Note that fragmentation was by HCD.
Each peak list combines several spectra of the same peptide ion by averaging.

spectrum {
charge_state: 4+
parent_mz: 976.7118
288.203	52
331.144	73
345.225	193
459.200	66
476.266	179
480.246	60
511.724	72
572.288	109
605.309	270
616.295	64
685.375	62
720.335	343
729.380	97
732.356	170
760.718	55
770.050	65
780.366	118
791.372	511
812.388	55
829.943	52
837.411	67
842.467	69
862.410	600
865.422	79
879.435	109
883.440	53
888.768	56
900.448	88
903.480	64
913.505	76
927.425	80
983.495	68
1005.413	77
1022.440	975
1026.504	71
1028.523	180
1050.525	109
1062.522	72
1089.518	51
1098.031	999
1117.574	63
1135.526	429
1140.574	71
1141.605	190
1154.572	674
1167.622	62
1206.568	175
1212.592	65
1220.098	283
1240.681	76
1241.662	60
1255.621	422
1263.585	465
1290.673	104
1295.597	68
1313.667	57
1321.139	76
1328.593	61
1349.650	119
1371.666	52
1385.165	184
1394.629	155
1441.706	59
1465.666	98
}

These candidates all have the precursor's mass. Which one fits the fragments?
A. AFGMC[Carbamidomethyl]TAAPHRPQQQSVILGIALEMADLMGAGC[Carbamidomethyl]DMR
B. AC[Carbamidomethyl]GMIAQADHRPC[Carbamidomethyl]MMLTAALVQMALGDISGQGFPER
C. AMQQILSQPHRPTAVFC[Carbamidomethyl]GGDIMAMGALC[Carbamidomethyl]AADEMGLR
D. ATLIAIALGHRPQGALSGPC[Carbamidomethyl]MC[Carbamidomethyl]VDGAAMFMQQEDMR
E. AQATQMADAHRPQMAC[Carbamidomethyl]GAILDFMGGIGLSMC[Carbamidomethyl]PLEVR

Candidate C. b and y ions matched: 2 for A, 2 for B, 33 for C, 0 for D and 2 for E.

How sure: confident
Annotation: 288.20: y2, 331.14: b3, 345.23: y3, 459.20: b4, 476.27: y4, 511.72: y9^2+, 572.29: b5, 605.31: y5, 685.38: b6, 720.34: y6, 732.36: b20^3+, 770.05: b21^3+, 791.37: y7, 829.94: b15^2+, 837.41: b23^3+, 862.41: y8, 883.44: b8-NH3, 903.48: b16^2+, 983.50: b17^2+, 1005.41: y9-NH3, 1022.44: y9, 1089.52: b20-NH3^2+, 1098.03: b20^2+, 1135.53: y10, 1154.57: b21^2+, 1206.57: y11, 1220.10: b22^2+, 1255.62: b23^2+, 1263.59: y12, 1290.67: b11, 1321.14: b24^2+, 1349.65: b25^2+, 1385.17: b26^2+, 1394.63: y13, 1441.71: b27^2+, 1465.67: y14